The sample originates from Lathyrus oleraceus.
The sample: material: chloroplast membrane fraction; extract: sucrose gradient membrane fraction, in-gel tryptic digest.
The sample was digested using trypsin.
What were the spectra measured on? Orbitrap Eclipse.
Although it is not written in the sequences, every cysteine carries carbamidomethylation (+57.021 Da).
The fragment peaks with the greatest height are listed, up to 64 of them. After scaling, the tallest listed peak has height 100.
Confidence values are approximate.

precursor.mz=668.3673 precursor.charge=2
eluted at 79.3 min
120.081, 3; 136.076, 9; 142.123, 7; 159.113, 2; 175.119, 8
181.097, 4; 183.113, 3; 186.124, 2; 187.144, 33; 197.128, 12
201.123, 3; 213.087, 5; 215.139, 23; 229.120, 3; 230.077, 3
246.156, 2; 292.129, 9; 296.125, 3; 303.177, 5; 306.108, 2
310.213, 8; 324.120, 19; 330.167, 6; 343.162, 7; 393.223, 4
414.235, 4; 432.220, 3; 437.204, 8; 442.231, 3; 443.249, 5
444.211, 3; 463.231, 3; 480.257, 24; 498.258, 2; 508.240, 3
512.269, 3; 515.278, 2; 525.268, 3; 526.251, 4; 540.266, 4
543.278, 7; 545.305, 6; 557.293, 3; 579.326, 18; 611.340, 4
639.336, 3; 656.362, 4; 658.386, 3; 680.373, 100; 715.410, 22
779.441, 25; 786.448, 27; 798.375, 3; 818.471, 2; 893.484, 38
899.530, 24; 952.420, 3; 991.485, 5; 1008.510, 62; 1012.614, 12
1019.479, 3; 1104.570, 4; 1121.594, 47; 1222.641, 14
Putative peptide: ITLDNVTVSFAR
Confidence in the match: high
Formula: C59H98N16O19 | Theoretical neutral mass: 1334.7194 Da | Error: +0.5 ppm | Matched intensity: 70% | Bond coverage: 11 of 11 | Protein match: Prokaryotic-type class I peptide chain release factors domain-containing protein (KIW84_042112, A0A9D5AS68) | Species: Pisum sativum | Observed mass: 1334.720 Da
Ion assignments: 680.37 y6, 1008.51 y9, 1121.59 y10, 893.48 y8, 187.14 a2, 779.44 y7, 480.26 y4, 215.14 b2, 579.33 y5, 1222.64 y11, 197.13 b2-18, 175.12 y1, 310.21 b3-18, 343.16 int. LDN, 330.17 int. TLD, 991.49 y9-17, 443.25 b4, 540.27 b5-17, 393.22 y3, 1104.57 y10-17, 656.36 b6, 414.24 int. NVTV, 183.11 int. VT-18, 201.12 int. VT, 557.29 b5, 229.12 int. LD, 120.08 F immonium, 230.08 int. DN, 639.34 b6-17, 442.23 int. LDNV, 463.23 y4-17, 444.21 int. TLDN, 246.16 y2